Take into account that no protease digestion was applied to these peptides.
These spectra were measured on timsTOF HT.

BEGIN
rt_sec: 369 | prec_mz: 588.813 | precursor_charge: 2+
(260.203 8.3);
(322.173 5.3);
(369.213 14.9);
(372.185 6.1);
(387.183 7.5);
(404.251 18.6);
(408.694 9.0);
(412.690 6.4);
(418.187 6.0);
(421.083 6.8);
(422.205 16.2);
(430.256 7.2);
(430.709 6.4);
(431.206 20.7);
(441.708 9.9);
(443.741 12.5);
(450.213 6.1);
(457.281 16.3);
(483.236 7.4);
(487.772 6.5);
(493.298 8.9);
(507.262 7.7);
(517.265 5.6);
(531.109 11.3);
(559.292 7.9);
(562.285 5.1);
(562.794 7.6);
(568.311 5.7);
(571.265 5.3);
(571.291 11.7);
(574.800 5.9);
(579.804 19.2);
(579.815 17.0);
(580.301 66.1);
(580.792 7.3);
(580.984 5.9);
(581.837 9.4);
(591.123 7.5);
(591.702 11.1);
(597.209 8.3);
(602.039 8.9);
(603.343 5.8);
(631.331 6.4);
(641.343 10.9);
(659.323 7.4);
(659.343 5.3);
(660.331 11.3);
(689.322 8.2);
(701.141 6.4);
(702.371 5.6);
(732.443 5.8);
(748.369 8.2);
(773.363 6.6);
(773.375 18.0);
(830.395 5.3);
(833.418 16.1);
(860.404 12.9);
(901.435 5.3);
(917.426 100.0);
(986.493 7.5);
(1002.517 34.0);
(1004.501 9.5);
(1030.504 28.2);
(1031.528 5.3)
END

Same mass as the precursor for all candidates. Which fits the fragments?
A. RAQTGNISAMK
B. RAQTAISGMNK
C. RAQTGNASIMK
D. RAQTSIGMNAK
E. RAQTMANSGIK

E.

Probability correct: 0.99
Assigned peaks: internal NSGI (372.185), b7²⁺ (387.183), y4 (404.251), b8²⁺ (430.709), b9-H2O²⁺ (450.213), b5-NH3 (571.265), precursor-H2O²⁺ (579.804), precursor-NH3²⁺ (580.301), a6 (631.331), b6 (659.323), y7-H2O (702.371), b7 (773.375), b8 (860.404), b9 (917.426), y10-H2O (1002.517), b10 (1030.504)